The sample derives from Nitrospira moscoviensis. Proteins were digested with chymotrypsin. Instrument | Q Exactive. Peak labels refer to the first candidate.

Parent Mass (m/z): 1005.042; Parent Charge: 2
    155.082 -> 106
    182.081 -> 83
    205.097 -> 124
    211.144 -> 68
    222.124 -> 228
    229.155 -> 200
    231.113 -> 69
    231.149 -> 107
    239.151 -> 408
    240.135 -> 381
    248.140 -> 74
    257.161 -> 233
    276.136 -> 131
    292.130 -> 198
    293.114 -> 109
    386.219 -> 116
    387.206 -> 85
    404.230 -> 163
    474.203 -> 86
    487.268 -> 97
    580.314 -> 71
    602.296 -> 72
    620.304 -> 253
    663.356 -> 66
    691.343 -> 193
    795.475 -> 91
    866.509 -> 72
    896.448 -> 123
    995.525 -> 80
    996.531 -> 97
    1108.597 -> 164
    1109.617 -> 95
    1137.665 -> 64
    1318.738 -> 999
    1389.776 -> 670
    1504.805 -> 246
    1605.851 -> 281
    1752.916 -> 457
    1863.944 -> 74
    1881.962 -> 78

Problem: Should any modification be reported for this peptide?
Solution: No, there is none to report.

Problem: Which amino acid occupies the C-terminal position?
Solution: That is tyrosine (Y).

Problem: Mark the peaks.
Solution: {"y1 +Y": 182.081, "y7": 896.448, "y8 +V": 995.525, "y9 +L": 1108.597, "y11 +PI": 1318.738, "y12 +A": 1389.776, "y13 +D": 1504.805, "y14 +T": 1605.851, "y15 +F": 1752.916, "b2 +KQ": 257.161, "b3 +F": 404.230, "b5 +TD": 620.304, "b6 +A": 691.343, "y2-H2O": 292.130, "y2-NH3": 293.114, "y16-NH3": 1863.944, "b2-H2O": 239.151, "b2-NH3": 240.135, "b3-H2O": 386.219, "b3-NH3": 387.206, "b4-H2O": 487.268, "b5-H2O": 602.296, "precursor-NH3++": 996.531, "internal PI": 211.144, "internal QF-CO": 248.140, "internal QF": 276.136}

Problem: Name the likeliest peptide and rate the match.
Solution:
1. KQFTDAPILVRTDTLQY | secure

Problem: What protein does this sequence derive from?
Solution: Putative Nitrite oxidoreductase, alpha subunit (NITMOv2_4538, A0A0K2GJY5), residues 379 to 395.

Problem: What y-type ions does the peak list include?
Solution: y1, y7, y8, y9, y11, y12, y13, y14 and y15.

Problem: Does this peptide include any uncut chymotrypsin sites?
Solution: missed=3; after F3, L9 and L15.

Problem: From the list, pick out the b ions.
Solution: b2, b3, b5 and b6.